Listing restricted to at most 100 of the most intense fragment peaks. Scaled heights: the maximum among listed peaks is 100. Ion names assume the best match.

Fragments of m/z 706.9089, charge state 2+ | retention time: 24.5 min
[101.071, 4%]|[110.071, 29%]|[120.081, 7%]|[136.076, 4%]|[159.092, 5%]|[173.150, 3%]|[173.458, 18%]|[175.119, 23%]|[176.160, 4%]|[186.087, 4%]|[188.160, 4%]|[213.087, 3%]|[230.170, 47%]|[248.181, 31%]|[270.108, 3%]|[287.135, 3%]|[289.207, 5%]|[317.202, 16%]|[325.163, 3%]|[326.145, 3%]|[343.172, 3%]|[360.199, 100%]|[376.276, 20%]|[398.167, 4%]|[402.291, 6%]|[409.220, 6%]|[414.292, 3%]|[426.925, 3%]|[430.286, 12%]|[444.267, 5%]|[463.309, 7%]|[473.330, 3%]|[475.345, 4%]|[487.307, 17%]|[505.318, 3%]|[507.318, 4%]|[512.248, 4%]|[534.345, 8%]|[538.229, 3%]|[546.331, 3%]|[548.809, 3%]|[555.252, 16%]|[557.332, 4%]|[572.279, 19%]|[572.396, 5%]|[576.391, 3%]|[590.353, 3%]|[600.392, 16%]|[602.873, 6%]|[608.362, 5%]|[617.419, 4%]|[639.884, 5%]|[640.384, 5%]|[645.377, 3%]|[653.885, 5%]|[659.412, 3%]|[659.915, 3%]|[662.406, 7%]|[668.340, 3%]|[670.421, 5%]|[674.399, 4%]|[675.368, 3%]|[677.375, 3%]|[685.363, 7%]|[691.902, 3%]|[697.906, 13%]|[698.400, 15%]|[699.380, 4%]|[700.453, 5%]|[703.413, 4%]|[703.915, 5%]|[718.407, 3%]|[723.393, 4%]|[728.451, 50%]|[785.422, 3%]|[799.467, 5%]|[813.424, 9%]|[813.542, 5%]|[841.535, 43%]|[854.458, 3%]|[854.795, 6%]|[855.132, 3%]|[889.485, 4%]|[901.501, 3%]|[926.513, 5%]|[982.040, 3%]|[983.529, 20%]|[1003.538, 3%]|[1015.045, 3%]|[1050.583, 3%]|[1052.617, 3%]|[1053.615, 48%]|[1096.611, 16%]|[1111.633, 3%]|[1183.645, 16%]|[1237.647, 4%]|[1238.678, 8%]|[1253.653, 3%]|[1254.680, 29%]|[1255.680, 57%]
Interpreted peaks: {"175.119": "y1", "360.199": "y3", "572.279": "y5", "685.363": "y6", "813.424": "y7", "926.513": "y8", "983.529": "y9", "1096.611": "y10", "548.809": "y10^2", "317.202": "b1", "430.286": "b2", "487.307": "b3", "600.392": "b4", "728.451": "b5", "841.535": "b6", "1053.615": "b8", "343.172": "y3-NH3", "555.252": "y5-NH3", "668.340": "y6-NH3", "289.207": "a1", "402.291": "a2", "572.396": "a4", "700.453": "a5", "813.542": "a6", "697.906": "prec-H2O^2", "698.400": "prec-NH3^2", "186.087": "internal-GQ", "213.087": "internal-PD", "270.108": "internal-PDG", "398.167": "internal-PDGQ", "101.071": "Imm-Q", "230.170": "cleaved tag"}
Interpretation: [TMT6plex]-SLGLQLPDGQR
Estimated probability: 99%
Other contenders: none
PTMs: a TMT 6/10/11-plex tag on the N-terminus
Chemical formula: C58[13C]4H106N17[15N]O19
Theoretical neutral mass: 1411.7986 Da
Explained intensity: 55%
Cleavages seen: 8 of 10
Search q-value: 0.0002
Protein: Phosphoribosylformylglycinamidine synthase (PFAS, O15067)

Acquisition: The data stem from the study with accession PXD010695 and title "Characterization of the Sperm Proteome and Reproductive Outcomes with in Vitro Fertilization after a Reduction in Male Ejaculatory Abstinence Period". This sample is of Homo sapiens origin. Sample conditions: material: sperm from semen; clinical group: normal. The peptides come from proteins digested with trypsin. MS/MS on Orbitrap Fusion, fragmentation by HCD.